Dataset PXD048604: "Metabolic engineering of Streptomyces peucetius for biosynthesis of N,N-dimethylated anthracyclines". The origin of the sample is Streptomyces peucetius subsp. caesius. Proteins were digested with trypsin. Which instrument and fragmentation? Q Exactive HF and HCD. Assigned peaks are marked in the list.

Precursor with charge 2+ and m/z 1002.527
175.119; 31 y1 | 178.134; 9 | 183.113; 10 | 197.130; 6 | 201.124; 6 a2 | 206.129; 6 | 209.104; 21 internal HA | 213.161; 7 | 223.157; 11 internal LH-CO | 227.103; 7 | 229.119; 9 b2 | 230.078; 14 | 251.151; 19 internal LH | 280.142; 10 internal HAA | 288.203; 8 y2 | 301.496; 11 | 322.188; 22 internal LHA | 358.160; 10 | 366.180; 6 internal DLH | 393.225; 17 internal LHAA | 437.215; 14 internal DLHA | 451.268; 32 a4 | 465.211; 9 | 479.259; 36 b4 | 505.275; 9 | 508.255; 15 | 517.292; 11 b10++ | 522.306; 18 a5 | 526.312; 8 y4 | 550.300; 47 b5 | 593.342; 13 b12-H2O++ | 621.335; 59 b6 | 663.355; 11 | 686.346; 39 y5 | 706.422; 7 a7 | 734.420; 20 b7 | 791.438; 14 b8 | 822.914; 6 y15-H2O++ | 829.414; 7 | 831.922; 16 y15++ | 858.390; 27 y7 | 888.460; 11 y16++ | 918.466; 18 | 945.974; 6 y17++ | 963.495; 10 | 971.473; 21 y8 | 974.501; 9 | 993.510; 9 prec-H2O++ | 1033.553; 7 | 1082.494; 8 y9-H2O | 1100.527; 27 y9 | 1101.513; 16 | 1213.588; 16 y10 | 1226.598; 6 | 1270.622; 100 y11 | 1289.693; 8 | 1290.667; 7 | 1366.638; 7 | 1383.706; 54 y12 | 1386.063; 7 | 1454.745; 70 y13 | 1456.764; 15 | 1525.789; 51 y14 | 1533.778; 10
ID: LDLHAALGLELGDC(cam)HTIR
Confidence: 0.99
Other candidates: none
Modified residues: carbamidomethylation on C14 | Chemical formula: C86H142N26O27S | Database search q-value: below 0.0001 | Stretches of unproven order: G12-D13, H15-T16